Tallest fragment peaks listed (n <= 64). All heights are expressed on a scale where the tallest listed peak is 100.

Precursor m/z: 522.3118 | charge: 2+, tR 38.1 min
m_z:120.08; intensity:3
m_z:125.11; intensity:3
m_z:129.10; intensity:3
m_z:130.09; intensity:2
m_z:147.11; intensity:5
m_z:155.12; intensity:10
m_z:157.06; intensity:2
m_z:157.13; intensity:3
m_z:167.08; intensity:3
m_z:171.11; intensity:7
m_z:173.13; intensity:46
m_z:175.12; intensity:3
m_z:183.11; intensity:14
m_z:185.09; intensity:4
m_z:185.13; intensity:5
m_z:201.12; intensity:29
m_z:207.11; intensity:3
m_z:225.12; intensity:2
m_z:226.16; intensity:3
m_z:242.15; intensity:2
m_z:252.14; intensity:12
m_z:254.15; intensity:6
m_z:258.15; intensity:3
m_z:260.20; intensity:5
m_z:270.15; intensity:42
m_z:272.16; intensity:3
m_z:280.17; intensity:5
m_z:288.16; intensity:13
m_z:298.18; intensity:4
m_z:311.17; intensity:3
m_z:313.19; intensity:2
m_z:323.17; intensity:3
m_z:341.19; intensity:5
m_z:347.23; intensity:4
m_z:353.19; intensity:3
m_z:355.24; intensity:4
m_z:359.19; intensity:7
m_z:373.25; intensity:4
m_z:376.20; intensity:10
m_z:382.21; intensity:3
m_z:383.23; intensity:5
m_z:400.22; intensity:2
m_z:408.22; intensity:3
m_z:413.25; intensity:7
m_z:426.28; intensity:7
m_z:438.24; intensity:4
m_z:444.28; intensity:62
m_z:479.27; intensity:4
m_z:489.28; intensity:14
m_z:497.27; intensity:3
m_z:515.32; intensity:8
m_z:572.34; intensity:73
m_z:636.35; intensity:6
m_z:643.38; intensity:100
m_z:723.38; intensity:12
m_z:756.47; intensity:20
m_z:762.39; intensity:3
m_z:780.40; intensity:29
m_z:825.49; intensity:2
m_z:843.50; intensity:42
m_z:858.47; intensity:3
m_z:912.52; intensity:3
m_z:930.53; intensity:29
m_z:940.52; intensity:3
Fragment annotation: 147.11 = y1 +K; 260.20 = y2 +L; 347.23 = y3 +S; 444.28 = y4 +P; 515.32 = y5 +A; 572.34 = y6 +G; 643.38 = y7 +A; 756.47 = y8 +L; 843.50 = y9 +S; 930.53 = y10 +S; 201.12 = b2 +LS; 288.16 = b3 +S; 129.10 = y1-18; 130.09 = y1-17; 313.19 = y7-18^2; 825.49 = y9-18; 413.25 = y9-18^2; 912.52 = y10-18; 183.11 = b2-18; 270.15 = b3-18; 383.23 = b4-18; 173.13 = a2; 157.13 = LA-28 internal; 167.08 = PS-18 internal; 185.09 = PS internal; 185.13 = LA internal; 242.15 = LAG internal; 254.15 = SLA-18 internal; 272.16 = SLA internal; 280.17 = PSL-18 internal; 298.18 = PSL internal; 359.19 = SSLA internal
Peptide: LSSLAGAPSLK (very strong)
PTMs: none
Formula: C46H82N12O15
Error: +6.5 ppm
Intensity explained: 76%
Organism: Homo sapiens
Neutral mass: 1042.609 Da

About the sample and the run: The biological material was derived from Homo sapiens. Precursors were fragmented using HCD.